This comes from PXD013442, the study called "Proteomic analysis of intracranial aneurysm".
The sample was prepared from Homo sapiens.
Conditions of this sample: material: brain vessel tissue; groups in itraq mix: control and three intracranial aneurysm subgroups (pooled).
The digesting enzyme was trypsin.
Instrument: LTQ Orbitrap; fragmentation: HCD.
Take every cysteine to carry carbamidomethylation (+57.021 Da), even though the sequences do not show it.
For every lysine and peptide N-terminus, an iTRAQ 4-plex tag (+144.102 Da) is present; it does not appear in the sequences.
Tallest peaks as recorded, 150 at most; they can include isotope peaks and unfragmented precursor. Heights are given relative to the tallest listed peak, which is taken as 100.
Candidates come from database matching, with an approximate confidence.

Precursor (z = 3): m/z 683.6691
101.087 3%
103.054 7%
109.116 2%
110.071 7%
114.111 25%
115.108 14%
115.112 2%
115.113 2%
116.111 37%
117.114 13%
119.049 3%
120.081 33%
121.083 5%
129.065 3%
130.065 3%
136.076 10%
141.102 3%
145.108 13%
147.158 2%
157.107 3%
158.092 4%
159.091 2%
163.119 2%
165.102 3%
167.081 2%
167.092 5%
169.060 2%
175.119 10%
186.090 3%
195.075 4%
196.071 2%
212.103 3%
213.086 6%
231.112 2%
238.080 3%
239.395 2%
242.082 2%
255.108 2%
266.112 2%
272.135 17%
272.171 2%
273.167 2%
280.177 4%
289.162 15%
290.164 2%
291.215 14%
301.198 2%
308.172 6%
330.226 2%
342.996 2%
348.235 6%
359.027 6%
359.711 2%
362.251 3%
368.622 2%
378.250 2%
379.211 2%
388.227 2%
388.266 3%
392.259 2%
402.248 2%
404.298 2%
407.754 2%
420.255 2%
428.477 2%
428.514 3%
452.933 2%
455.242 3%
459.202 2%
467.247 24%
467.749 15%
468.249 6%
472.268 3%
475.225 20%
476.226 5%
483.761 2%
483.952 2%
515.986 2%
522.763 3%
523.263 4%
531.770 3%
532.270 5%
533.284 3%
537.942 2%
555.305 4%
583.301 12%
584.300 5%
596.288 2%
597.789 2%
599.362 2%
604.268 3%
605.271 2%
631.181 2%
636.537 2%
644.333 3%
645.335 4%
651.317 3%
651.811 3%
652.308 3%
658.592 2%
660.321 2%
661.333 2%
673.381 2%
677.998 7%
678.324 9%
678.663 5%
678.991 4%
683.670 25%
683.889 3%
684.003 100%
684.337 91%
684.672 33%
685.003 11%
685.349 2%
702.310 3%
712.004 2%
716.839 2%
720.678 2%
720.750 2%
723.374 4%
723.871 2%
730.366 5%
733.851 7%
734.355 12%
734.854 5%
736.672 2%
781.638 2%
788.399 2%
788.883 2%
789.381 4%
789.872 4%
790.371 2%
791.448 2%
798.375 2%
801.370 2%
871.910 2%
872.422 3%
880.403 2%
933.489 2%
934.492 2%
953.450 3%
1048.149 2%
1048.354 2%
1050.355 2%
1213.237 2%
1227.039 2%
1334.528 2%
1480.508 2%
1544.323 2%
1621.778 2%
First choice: YFQFQEEGKEGENR - high, 99%
Formula: C85[13C]6H133N23[15N]2O29
Precursor mass error: +0.6 ppm
Intensity explained: 46%
Bond coverage: 11 of 13
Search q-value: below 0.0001
From protein: Actin-related protein 2/3 complex subunit 2 (ARPC2, O15144)
Position in protein: 128-141
Explained peaks: 114.111 reporter ion; 115.108 reporter ion; 115.112 reporter ion; 115.113 reporter ion; 116.111 reporter ion; 117.114 reporter ion; 120.081 F immonium; 121.083 F immonium iso1; 136.076 Y immonium; 145.108 whole tag; 157.107 y1-H2O; 158.092 y1-NH3; 175.119 y1; 272.135 y2-NH3; 280.177 a1; 289.162 y2; 290.164 y2 iso1; 308.172 b1; 330.226 internal GK; 402.248 internal KE; 455.242 b2; 467.247 y7++; 467.749 y7++ iso1; 468.249 y7++ iso2; 475.225 y4; 476.226 y4 iso1; 522.763 y8-H2O++; 523.263 y8-NH3++; 531.770 y8++; 555.305 a3; 583.301 b3; 584.300 b3 iso1; 596.288 y9++; 604.268 y5; 605.271 y5 iso1; 651.317 y10-H2O++; 651.811 y10-NH3++; 652.308 y10-NH3++ iso1; 660.321 y10++; 677.998 precursor-NH3+++; 683.670 precursor+++; 723.374 b9++; 723.871 b9++ iso1; 730.366 b4; 733.851 y11++; 734.355 y11++ iso1; 734.854 y11++ iso2; 788.883 y12-H2O++; 789.381 y12-NH3++; 871.910 b12-H2O++; 872.422 b12-NH3++; 933.489 y7; 934.492 y7 iso1